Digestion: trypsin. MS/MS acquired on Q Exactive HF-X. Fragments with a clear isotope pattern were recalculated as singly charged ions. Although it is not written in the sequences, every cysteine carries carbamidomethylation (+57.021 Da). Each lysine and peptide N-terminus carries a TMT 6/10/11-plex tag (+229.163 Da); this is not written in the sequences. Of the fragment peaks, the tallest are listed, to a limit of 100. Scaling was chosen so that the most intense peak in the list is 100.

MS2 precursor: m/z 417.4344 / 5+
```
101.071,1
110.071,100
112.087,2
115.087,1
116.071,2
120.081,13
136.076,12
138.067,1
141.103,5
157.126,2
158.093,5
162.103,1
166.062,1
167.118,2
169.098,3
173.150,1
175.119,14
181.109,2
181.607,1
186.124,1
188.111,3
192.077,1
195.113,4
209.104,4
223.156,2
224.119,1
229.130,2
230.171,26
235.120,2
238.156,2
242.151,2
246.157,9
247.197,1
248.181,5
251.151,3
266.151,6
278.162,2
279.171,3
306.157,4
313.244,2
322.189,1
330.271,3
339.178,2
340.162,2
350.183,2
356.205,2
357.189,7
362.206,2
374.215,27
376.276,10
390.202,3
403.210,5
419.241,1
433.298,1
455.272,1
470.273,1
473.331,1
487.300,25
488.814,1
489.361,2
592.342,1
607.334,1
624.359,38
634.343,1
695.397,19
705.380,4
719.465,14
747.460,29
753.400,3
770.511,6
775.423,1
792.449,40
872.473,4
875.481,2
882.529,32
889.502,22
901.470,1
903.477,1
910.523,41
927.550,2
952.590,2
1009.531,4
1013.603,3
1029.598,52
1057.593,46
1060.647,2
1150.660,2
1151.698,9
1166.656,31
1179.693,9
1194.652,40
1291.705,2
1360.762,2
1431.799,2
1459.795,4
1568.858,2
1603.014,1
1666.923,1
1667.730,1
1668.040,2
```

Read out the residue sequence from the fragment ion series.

The uncharged mass of the precursor at m/z 417.4344 (5+) is 2082.136 Da.

Stepping through the y ions from the C-terminus, beginning from water plus a proton (19.018):
y1 175.119: +156.101 = R
y2 246.157: +71.038 = A
y3 374.215: +128.058 = Q
y4 487.300: +113.085 = L/I
y5 624.359: +137.059 = H
y6 695.397: +71.038 = A
y7 792.449: +97.052 = P
y8 889.502: +97.053 = P
What remains between the final y ion and the whole peptide (MH+)? 1193.64 = a stretch of undetermined residues

b series (read from the N-terminus; start 1.007, a proton):
b1 390.202: +389.195 = C(+57.02) with the terminal +229.16
b2 747.460: +357.258 = K(+229.16)
b3 910.523: +163.063 = Y
b4 1057.593: +147.070 = F
b5 1194.652: +137.059 = H
b6 1291.705: +97.053 = P
b8 1459.795: +168.090 = tentatively A + P, order unknown

The match is CKYFHPPAHLQAR (calculated mass 2082.135 Da). Note that the steps do not separate L from I.

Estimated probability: 99%
Ions assigned: 101.07 [Imm-Q], 110.07 [Imm-H], 112.09 [Imm-R-NH3], 120.08 [Imm-F], 136.08 [Imm-Y], 141.10 [int. PA-CO], 158.09 [y1-NH3], 167.12 [int. PP-CO], 169.10 [int. PA], 175.12 [y1], 181.11 [int. AH-CO], 195.11 [int. PP], 209.10 [int. AH], 223.16 [int. HL-CO], 229.13 [y2-NH3], 230.17 [whole tag], 235.12 [int. HP], 242.15 [int. LQ], 246.16 [y2], 251.15 [int. HL], 266.15 [int. PPA], 306.16 [int. PAH], 322.19 [int. AHL], 356.21 [y3-H2O], 357.19 [y3-NH3], 362.21 [a1], 374.22 [y3], 390.20 [b1], 403.21 [int. HPPA], 419.24 [int. PAHL], 470.27 [y4-NH3], 487.30 [y4], 607.33 [y5-NH3], 624.36 [y5], 695.40 [y6], 719.47 [a2], 747.46 [b2], 775.42 [y7-NH3], 792.45 [y7], 872.47 [y8-NH3], 882.53 [a3], 889.50 [y8], 910.52 [b3], 1009.53 [y9-NH3], 1029.60 [a4], 1057.59 [b4], 1166.66 [a5], 1194.65 [b5], 1291.71 [b6], 1431.80 [a8], 1459.80 [b8]